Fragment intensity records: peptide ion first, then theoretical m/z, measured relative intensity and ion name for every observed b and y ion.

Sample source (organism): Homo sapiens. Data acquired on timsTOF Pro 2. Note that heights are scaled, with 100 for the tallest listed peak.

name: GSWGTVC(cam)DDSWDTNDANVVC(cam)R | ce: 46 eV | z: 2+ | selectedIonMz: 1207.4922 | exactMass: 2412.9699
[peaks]
335.150   20% <y2>
388.162   39% <b4>
434.218   46% <y3>
489.209   61% <b5>
533.286   100% <y4>
588.278   45% <b6>
647.329   73% <y5>
718.366   52% <y6>
978.362   38% <b9>
1048.484   20% <y9>
1065.394   79% <b10>
1163.511   39% <y10>
1436.622   18% <y12>
1551.649   18% <y13>
$$$$

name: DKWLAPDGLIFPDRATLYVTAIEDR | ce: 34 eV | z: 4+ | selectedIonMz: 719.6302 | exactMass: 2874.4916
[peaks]
266.640   63% <y4^2>
290.146   25% <y2>
419.188   12% <y3>
430.208   100% <b3>
498.761   24% <b9^2>
532.273   83% <y4>
543.293   14% <b4>
603.310   85% <y5>
614.330   84% <b5>
626.333   43% <y11^2>
704.357   83% <y6>
704.383   12% <y12^2>
803.426   56% <y7>
810.423   52% <y14^2>
848.446   41% <b15^2>
883.431   11% <b8>
883.957   49% <y15^2>
898.970   11% <b16^2>
940.499   32% <y16^2>
966.489   12% <y8>
996.515   24% <b9>
1025.552   23% <y18^2>
1037.044   11% <b18^2>
1083.066   46% <y19^2>
1086.578   25% <b19^2>
1137.102   12% <b20^2>
$$$$

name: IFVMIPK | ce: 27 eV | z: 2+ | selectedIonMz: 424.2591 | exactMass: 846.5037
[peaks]
244.166   100% <y2>
261.160   96% <b2>
357.250   74% <y3>
488.290   20% <y4>
587.359   48% <y5>
734.427   44% <y6>
$$$$

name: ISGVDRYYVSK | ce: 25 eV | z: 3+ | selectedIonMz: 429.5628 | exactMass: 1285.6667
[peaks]
234.145   71% <y2>
496.277   14% <y4>
515.272   14% <y8^2>
543.783   57% <y9^2>
587.299   100% <y10^2>
659.340   53% <y5>
930.468   14% <y7>
1086.558   15% <y9>
$$$$

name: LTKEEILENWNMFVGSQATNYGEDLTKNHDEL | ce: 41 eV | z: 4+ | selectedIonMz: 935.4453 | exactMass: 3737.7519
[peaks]
343.234   44% <b3>
472.277   34% <b4>
485.254   25% <y8^2>
601.319   73% <b5>
607.288   9% <y10^2>
685.851   21% <b11^2>
714.403   59% <b6>
717.331   40% <y12^2>
751.371   20% <b12^2>
774.352   36% <y13^2>
824.876   45% <y14^2>
824.906   49% <b13^2>
827.487   55% <b7>
860.395   20% <y15^2>
874.440   10% <b14^2>
924.424   11% <y16^2>
956.530   37% <b8>
967.940   50% <y17^2>
969.500   35% <y8>
996.451   77% <y18^2>
1010.496   25% <b17^2>
1045.985   100% <y19^2>
1046.014   47% <b18^2>
1070.573   9% <b9>
1119.519   38% <y20^2>
1185.039   30% <y21^2>
1242.061   50% <y22^2>
1256.652   10% <b10>
1270.591   25% <y11>
1433.654   54% <y12>
1501.736   21% <b12>
1547.697   10% <y13>
1648.745   11% <y14>
$$$$

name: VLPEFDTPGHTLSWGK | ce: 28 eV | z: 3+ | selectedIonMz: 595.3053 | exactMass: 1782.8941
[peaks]
390.214   11% <y3>
477.246   100% <y4>
491.759   90% <y9^2>
542.283   11% <y10^2>
590.330   38% <y5>
673.330   85% <y12^2>
691.377   11% <y6>
737.852   27% <y13^2>
786.378   55% <y14^2>
842.920   27% <y15^2>
982.510   11% <y9>
1083.558   27% <y10>
1198.585   15% <y11>
$$$$